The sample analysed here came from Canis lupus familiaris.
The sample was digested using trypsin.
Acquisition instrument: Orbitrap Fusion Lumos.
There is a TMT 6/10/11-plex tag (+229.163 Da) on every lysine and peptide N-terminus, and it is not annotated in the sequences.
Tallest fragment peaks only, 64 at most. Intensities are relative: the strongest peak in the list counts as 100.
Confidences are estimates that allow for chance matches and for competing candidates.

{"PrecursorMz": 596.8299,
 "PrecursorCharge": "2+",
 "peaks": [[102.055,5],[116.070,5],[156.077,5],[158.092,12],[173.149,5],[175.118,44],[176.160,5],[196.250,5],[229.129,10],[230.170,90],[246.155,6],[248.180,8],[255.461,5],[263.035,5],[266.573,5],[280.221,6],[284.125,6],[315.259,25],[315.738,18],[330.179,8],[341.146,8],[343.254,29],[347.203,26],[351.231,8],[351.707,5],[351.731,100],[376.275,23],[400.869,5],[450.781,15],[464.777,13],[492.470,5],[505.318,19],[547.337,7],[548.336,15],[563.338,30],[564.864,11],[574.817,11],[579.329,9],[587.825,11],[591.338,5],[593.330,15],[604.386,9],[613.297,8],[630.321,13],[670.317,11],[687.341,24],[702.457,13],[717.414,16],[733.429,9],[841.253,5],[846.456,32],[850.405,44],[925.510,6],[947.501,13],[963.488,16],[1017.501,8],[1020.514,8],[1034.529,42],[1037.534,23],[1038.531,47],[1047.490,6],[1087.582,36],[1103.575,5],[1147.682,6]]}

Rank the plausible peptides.
LYGPGETAR (prob. 99%)

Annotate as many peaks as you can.
175.118 (y1), 246.155 (y2), 347.203 (y3), 630.321 (y6), 687.341 (y7), 850.405 (y8), 343.254 (b1), 563.338 (b3), 717.414 (b5), 846.456 (b6), 947.501 (b7), 158.092 (y1-17), 229.129 (y2-17), 330.179 (y3-17), 613.297 (y6-17), 670.317 (y7-17), 315.259 (a1), 587.825 (precursor-18^2), 284.125 (int. PGE), 341.146 (int. GPGE), 102.055 (imm(E)), 230.170 (cleaved tag)

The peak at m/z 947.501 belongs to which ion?
At m/z 947.501: b7, corresponding to the first 7 residues (LYGPGET), charge 1+.

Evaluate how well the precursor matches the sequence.
That is an error of +0.1 ppm, since the calculated m/z is 596.8298.

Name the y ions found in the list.
y1, y2, y3, y6, y7 and y8.